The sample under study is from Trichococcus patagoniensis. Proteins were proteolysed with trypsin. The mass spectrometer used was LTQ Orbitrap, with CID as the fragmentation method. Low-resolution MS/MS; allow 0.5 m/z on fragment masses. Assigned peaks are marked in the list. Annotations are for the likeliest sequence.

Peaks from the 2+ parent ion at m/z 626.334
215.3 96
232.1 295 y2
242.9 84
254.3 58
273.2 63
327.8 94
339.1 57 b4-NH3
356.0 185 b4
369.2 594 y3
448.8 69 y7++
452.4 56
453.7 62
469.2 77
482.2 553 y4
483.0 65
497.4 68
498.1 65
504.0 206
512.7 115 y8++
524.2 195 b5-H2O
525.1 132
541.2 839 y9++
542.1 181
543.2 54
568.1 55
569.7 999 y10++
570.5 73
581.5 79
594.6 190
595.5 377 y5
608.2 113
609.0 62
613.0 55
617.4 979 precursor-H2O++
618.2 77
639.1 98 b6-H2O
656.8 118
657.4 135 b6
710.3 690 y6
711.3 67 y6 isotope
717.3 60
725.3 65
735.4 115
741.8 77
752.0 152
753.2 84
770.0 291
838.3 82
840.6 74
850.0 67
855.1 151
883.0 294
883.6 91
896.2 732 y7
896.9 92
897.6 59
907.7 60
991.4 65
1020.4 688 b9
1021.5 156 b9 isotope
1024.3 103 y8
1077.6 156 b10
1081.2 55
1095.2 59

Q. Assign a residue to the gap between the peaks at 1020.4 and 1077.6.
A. The gap comes to 57.2. The residue that fits is glycine (G), residue mass 57.0.

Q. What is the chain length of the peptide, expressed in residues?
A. Peptide length = 11 residues.

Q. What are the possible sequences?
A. IGGQWDLIHGR (very high, 99%)

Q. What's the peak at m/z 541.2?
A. The peak at m/z 541.2 belongs to y9++, i.e. the last 9 residues (GQWDLIHGR), charge 2+.

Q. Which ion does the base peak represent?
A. m/z: 569.7 | Ion: y10++ | Description: the last 10 residues (GGQWDLIHGR), charge 2+

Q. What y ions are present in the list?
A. y2, y3, y4, y5, y6, y7, y8, y9 and y10.

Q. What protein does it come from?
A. Aldehyde-alcohol dehydrogenase (C8U37_1337, A0A2T5I843), residues 735 to 745.